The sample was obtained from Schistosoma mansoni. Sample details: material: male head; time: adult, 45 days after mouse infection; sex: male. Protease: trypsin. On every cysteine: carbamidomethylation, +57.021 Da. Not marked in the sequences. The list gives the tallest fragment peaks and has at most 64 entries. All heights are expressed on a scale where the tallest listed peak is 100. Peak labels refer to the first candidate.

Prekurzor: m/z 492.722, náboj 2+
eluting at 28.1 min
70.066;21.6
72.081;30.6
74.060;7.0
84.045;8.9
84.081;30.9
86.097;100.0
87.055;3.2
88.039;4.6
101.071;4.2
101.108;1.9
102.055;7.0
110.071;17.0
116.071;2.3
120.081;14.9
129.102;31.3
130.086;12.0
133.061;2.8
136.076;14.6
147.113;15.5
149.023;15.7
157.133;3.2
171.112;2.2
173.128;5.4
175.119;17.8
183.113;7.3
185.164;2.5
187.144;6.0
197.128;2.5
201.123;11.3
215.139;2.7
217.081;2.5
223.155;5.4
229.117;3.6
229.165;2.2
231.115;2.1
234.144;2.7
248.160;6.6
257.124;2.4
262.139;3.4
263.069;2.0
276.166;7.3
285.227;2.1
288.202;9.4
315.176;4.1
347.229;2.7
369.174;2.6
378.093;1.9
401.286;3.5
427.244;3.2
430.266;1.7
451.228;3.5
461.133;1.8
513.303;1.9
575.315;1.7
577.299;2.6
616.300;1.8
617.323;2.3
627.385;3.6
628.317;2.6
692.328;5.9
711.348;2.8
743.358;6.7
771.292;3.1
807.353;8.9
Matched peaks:
147.113 → y1
248.160 → y2
347.229 → y3
229.117 → b2
129.102 → y1-18
130.086 → y1-17
430.266 → y4-64
577.299 → y5-64
692.328 → y6-64
807.353 → y7-64
201.123 → a2
72.081 → imm. V
74.060 → imm. T
84.081 → imm. K-17
86.097 → imm. L/I
88.039 → imm. D
101.108 → imm. K
Putative peptide: LDDM(ox)M(ox)VTK
P(correct): 99%
Elemental formula: C39H69N9O16S2 | Matched intensity: 53% | Protein: Sm 20.8 (Sm 20.8, P91804) | Location: 33-40 | Species: Schistosoma mansoni